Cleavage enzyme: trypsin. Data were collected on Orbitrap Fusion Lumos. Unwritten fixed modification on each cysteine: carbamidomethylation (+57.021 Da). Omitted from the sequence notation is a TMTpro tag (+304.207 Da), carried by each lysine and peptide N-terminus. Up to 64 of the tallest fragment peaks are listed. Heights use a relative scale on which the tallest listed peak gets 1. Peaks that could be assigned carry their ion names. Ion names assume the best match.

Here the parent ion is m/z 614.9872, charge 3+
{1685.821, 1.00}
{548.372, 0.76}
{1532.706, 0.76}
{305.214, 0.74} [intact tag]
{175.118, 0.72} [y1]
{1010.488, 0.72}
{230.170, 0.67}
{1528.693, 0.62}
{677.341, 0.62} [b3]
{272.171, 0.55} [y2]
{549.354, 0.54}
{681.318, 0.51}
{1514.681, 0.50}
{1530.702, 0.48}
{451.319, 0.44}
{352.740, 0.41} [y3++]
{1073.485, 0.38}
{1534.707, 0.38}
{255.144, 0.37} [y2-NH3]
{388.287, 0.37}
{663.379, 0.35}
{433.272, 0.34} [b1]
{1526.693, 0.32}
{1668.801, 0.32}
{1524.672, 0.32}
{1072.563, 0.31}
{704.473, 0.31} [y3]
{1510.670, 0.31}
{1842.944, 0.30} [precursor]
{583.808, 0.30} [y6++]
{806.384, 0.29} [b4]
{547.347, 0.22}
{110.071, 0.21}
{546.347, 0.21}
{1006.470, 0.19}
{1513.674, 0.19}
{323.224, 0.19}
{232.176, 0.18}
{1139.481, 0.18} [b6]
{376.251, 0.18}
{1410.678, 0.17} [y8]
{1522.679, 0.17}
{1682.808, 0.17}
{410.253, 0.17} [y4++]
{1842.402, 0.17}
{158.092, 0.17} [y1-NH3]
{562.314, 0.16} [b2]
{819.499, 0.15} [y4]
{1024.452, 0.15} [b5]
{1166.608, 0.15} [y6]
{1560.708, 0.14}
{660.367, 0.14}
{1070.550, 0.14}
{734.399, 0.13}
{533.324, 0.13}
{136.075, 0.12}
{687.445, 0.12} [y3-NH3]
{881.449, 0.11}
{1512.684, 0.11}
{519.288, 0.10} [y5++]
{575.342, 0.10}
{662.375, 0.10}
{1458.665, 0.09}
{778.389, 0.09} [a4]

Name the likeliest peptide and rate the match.
QEDEW(+31.99)DKPR (0.90)

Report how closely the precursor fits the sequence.
The expected m/z is 614.9874, making the error -0.4 ppm.